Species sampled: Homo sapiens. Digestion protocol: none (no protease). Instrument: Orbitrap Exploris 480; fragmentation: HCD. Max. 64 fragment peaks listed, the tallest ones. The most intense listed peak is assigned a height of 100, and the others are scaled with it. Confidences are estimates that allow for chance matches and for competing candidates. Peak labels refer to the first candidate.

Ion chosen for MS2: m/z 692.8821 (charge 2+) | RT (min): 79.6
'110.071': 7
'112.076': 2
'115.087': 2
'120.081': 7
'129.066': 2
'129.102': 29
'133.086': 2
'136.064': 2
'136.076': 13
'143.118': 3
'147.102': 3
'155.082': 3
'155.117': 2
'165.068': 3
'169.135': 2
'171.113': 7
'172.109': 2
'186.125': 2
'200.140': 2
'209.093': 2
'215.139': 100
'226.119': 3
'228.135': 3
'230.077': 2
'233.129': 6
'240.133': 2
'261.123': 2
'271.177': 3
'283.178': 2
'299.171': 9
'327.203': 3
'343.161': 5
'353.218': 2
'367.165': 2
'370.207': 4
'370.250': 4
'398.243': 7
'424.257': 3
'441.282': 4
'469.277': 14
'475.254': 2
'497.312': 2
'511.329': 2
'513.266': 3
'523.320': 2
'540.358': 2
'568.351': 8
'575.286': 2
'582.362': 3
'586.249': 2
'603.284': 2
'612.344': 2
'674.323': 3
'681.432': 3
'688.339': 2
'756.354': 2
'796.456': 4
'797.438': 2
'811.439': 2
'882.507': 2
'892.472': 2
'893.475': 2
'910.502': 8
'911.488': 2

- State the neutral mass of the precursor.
  (m/z − 1.00728) × 2 = 1383.750 Da.

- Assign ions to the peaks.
  129.066 -> internal AG, 136.076 -> imm. Y, 143.118 -> a2, 171.113 -> b2, 215.139 -> y2, 228.135 -> internal AGV, 230.077 -> internal DN, 233.129 -> internal PY-CO, 261.123 -> internal PY, 271.177 -> a4, 299.171 -> b4, 327.203 -> internal GVAV, 343.161 -> internal LDN, 398.243 -> b5, 441.282 -> a6, 469.277 -> b6, 475.254 -> y4, 568.351 -> b7, 681.432 -> b8, 796.456 -> b9, 882.507 -> a10, 893.475 -> b10-NH3, 910.502 -> b10

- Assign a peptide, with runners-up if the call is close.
  VAAGVAVLDNPYPV, probability 99%

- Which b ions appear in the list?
  b2, b4, b5, b6, b7, b8, b9 and b10.

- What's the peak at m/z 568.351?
  Identity of m/z 568.351: b7 - the first 7 residues (VAAGVAV), charge 1+.

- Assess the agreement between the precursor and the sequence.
  Since the calculated m/z is 692.8772, the error works out to +7.1 ppm.